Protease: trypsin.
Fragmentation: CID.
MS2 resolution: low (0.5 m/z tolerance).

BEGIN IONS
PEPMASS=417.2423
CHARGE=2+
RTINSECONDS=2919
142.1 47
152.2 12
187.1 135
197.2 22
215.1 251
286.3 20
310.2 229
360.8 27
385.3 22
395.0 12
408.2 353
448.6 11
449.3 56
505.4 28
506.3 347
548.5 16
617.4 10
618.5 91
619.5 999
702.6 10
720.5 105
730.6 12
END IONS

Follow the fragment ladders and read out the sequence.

At charge 2+, a precursor m/z of 417.2423 gives a neutral mass of 832.470 Da.

y ladder as read from the C-terminus, with water plus a proton (19.018) as the base:
y 286.3: +267.3 = a gap (residues unknown)
y 449.3: +163.0 = Y
y 506.3: +57.0 = G
y 619.5: +113.2 = L/I
y 720.5: +101.0 = T
Interval from the last y ion to the full peptide (MH+): 113.0 = L/I

For the b series, read from the N-terminus and start from a proton (1.007):
b2 215.1: +214.1 = a gap (could be D + V, or L/I + T, in either order)
b4 385.3: +170.2 = a gap (could be A + V, or G + L/I, in either order)
(MH+ - H2O) less the final b ion: 430.2 = a gap (residues unknown)

Putting the steps together: LTLGY<gap 267.3>. This is not a full sequence. L is written for L/I.

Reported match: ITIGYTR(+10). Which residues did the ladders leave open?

Gap 267.3 -> TR(+10) (267.157)
Total: 832.468 Da calculated, 832.470 Da from the precursor.

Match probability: 99%
Fragment annotation: 286.3 is y2, 449.3 is y3, 506.3 is y4, 619.5 is y5, 720.5 is y6, 360.8 is y6++, 215.1 is b2, 385.3 is b4, 197.2 is b2-H2O, 187.1 is a2, 310.2 is b3-H2O or y5++, 408.2 is precursor-H2O++